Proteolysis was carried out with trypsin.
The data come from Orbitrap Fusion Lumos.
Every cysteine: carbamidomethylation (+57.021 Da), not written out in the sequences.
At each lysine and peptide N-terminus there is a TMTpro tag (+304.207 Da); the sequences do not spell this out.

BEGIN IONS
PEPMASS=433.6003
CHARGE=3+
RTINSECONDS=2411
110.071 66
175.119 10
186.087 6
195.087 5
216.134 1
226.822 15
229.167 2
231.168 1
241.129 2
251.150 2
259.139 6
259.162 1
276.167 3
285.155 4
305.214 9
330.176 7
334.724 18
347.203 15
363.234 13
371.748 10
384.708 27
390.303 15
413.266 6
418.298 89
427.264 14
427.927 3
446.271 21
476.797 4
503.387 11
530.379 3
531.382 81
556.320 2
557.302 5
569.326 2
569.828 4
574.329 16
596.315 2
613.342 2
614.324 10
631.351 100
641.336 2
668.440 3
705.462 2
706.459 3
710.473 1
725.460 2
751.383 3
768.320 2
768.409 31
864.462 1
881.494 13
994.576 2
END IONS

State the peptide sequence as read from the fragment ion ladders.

Neutral precursor mass: 1297.779 Da, from m/z 433.6003 at charge 3+.

y ladder, read from the C-terminal end, beginning with water plus a proton (19.018):
y1 175.119: +156.101 = R
y2 276.167: +101.048 = T
y3 347.203: +71.036 = A
y4 446.271: +99.068 = V
y5 574.329: +128.058 = Q
y6 631.351: +57.022 = G
y7 768.409: +137.058 = H
y8 881.494: +113.085 = L/I
From the final y ion to the whole peptide (MH+): 417.29 = L/I with the terminal +304.21

b series, read from the N-terminus, starting from a proton (1.007):
b1 418.298: +417.291 = L/I with the terminal +304.21
b2 531.382: +113.084 = L/I
b3 668.440: +137.058 = H
b4 725.460: +57.020 = G

The matching peptide is LIHGQVATR; 1297.779 Da is its calculated mass. Telling L from I takes more than these masses.

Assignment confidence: 99%
Ions assigned:
m/z 110.071: H immonium
m/z 175.119: y1
m/z 186.087: internal GQ
m/z 195.087: internal HG
m/z 251.150: internal IH
m/z 259.139: y2-NH3
m/z 276.167: y2
m/z 285.155: internal GQV
m/z 305.214: tag ion
m/z 330.176: y3-NH3
m/z 334.724: b3++
m/z 347.203: y3
m/z 363.234: b4++
m/z 384.708: y7++
m/z 390.303: a1
m/z 418.298: b1
m/z 427.264: b5++
m/z 427.927: prec-NH3+++
m/z 446.271: y4
m/z 476.797: b6++
m/z 503.387: a2
m/z 531.382: b2
m/z 556.320: y5-H2O
m/z 557.302: y5-NH3
m/z 574.329: y5
m/z 613.342: y6-H2O
m/z 614.324: y6-NH3
m/z 631.351: y6
m/z 668.440: b3
m/z 725.460: b4
m/z 751.383: y7-NH3
m/z 768.409: y7
m/z 864.462: y8-NH3
m/z 881.494: y8